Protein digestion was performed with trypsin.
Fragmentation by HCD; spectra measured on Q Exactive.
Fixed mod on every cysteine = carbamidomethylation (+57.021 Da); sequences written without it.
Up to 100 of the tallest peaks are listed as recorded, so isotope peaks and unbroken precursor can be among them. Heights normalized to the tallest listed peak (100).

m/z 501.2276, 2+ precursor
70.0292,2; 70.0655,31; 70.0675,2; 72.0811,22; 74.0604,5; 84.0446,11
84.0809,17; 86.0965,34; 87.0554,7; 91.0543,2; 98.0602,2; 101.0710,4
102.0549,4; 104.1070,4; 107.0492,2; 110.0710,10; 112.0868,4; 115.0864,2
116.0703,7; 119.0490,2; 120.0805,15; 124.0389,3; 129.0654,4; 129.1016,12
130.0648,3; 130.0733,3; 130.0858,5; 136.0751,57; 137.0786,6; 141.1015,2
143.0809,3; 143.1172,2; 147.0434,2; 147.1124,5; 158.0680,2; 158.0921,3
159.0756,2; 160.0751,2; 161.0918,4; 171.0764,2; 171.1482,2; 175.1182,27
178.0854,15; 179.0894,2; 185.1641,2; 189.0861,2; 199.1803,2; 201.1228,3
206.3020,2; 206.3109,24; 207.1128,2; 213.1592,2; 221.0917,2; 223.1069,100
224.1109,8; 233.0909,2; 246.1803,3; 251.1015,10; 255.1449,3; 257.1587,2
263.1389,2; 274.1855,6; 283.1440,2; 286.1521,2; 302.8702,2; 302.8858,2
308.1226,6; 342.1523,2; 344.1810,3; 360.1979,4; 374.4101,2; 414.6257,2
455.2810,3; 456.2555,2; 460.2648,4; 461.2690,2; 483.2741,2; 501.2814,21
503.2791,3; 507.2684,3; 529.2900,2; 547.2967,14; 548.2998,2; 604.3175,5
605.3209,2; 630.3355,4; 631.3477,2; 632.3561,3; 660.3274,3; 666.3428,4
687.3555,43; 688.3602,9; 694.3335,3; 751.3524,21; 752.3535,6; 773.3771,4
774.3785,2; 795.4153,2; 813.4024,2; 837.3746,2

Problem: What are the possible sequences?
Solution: {"SYGM(+15.99)SWVR": "99%"}

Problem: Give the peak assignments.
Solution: 72.08 -> immonium V | 112.09 -> immonium R-NH3 | 136.08 -> immonium Y | 137.08 -> immonium Y M+1 | 158.09 -> y1-NH3 | 175.12 -> y1 | 221.09 -> int YG | 223.11 -> a2 | 224.11 -> a2 M+1 | 233.09 -> b2-H2O | 251.10 -> b2 | 257.16 -> y2-NH3 | 274.19 -> y2 | 286.15 -> int WV | 308.12 -> b3 | 460.26 -> y3 | 461.27 -> y3 M+1 | 529.29 -> y4-H2O | 547.30 -> y4 | 548.30 -> y4 M+1 | 630.34 -> y5-CH4SO | 687.36 -> y6-CH4SO | 688.36 -> y6-CH4SO M+1 | 694.33 -> y5 | 751.35 -> y6 | 752.35 -> y6 M+1